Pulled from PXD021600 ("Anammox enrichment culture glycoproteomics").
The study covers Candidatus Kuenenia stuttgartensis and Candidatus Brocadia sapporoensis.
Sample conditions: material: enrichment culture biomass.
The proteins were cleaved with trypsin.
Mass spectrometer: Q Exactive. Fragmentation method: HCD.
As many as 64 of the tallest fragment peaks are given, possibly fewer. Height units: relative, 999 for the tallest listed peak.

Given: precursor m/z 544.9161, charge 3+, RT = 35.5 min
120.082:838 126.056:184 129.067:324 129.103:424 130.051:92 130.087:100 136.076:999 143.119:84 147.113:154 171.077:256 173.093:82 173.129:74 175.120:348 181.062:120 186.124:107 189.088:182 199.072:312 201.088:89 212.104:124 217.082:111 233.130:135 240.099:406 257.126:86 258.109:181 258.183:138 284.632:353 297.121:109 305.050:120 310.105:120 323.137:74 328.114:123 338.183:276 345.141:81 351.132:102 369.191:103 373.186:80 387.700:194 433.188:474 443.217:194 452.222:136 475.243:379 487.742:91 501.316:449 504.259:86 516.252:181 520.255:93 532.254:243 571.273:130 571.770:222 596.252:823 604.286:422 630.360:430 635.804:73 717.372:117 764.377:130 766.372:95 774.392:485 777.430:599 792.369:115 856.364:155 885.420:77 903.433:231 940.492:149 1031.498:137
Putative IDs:
  ESEQQGAEGLEHYR [99%]
Calculated mass: 1631.7176 Da | Bonds covered: 10 of 13 | From protein: Exported protein (KsCSTR_12640, Q1Q0F7) | Location: 313-326 | Order taken from the database: E1-S2, E3-Q5
Marked peaks: {"136.08": "imm(Y)", "175.12": "y1", "189.09": "a2", "199.07": "b2-H2O", "217.08": "b2", "240.10": "internal GAE-H2O", "257.13": "internal QGA", "258.11": "internal GAE", "328.11": "b3-H2O", "338.18": "y2", "345.14": "internal SEQ", "387.70": "y6^2", "443.22": "y7-H2O^2", "452.22": "y7^2", "475.24": "y3", "487.74": "y8^2", "516.25": "y9^2", "571.27": "y10-H2O^2", "571.77": "y10-NH3^2", "604.29": "y4", "635.80": "y11-NH3^2", "717.37": "y5", "774.39": "y6", "885.42": "y7-H2O", "903.43": "y7", "1031.50": "y9"}